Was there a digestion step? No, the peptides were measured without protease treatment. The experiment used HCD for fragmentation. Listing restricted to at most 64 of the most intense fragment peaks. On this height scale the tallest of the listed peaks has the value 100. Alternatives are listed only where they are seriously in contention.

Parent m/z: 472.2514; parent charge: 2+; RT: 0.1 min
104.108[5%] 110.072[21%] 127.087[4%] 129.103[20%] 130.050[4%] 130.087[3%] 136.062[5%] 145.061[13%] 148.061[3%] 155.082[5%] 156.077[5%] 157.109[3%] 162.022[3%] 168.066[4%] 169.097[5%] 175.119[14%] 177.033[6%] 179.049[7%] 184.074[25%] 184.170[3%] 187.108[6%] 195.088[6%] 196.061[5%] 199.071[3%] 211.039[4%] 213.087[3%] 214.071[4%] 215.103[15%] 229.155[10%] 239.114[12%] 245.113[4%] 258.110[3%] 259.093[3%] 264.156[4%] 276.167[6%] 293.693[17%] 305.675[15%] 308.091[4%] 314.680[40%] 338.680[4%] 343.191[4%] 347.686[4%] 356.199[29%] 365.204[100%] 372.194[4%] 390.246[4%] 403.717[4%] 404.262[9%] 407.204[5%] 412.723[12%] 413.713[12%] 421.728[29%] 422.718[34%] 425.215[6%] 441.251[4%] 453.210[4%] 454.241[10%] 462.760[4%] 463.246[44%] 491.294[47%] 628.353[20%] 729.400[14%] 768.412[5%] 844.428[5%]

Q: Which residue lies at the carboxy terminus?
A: T = threonine.

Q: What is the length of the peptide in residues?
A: The peptide has 8 residues.

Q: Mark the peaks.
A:
* 276.167 = y(2) +RT
* 404.262 = y(3) +K
* 491.294 = y(4) +S
* 628.353 = y(5) +H
* 314.680 = y(5)++
* 729.400 = y(6) +T
* 365.204 = y(6)++
* 844.428 = y(7) +D
* 422.718 = y(7)++
* 215.103 = b(2) +VD
* 453.210 = b(4) +TH
* 412.723 = b(7)++ +SKR
* 305.675 = y(5)-H2O++
* 356.199 = y(6)-H2O++
* 413.713 = y(7)-H2O++
* 403.717 = b(7)-H2O++
* 187.108 = a(2)
* 425.215 = a(4)
* 463.246 = precursor-H2O++
* 239.114 = int TH
* 454.241 = int THSK
* 110.072 = imm H

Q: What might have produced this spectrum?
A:
1) VDTHSKRT (confident, 99%)

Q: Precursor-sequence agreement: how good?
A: From the calculated m/z, 472.2514, an error of 0.0 ppm follows.

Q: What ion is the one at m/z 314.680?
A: m/z: 314.680 | Ion: y(5)++ | Description: the last 5 residues (HSKRT), charge 2+

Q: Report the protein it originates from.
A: Vimentin (Vim, P20152), residues 434 to 441.